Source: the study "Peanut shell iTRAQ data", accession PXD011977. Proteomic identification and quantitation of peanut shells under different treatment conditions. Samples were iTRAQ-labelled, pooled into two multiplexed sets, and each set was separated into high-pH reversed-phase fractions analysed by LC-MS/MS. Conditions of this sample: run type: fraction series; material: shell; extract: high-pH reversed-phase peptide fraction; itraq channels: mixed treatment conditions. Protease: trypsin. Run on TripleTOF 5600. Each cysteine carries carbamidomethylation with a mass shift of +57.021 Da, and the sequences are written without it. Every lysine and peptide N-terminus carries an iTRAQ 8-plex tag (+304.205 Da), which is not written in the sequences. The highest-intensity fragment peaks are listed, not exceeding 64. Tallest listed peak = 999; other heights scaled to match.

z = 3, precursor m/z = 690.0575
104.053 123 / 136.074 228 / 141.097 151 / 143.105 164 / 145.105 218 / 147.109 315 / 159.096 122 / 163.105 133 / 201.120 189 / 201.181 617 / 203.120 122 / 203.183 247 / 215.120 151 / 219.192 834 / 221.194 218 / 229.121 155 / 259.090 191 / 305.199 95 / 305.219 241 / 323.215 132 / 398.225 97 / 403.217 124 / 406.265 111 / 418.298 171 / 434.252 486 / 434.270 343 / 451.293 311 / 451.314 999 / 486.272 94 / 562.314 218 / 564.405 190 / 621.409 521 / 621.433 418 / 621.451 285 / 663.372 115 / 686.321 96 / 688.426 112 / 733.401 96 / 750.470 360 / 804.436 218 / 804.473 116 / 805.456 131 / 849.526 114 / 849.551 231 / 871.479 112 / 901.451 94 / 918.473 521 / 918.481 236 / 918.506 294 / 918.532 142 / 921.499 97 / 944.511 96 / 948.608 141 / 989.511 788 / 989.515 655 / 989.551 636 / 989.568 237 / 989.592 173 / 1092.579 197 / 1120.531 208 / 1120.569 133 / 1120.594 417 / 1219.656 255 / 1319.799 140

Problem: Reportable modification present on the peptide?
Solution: None.

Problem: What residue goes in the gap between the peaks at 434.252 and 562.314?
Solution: Measured gap 128.062 versus residue mass 128.059: a match to glutamine (Q).

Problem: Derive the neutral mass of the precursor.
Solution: The m/z less the proton mass (1.00728), all multiplied by 3, is 2067.151 Da.

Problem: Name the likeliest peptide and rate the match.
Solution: EQELNAMVVEGIK [99%]

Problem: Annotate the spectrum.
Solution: 104.05: immonium M, 406.27: a1, 434.25: b1, 451.31: y1, 562.31: b2, 564.41: y2, 621.43: y3, 663.37: a3, 750.47: y4, 804.44: b4, 849.53: y5, 901.45: b5-17, 918.48: b5, 948.61: y6, 989.52: b6, 1120.57: b7

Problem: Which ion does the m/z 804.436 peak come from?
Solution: The ion b4 gives the peak at m/z 804.436; it corresponds to the first 4 residues (EQEL), charge 1+.

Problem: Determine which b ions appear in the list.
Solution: b1, b2, b4, b5, b6 and b7.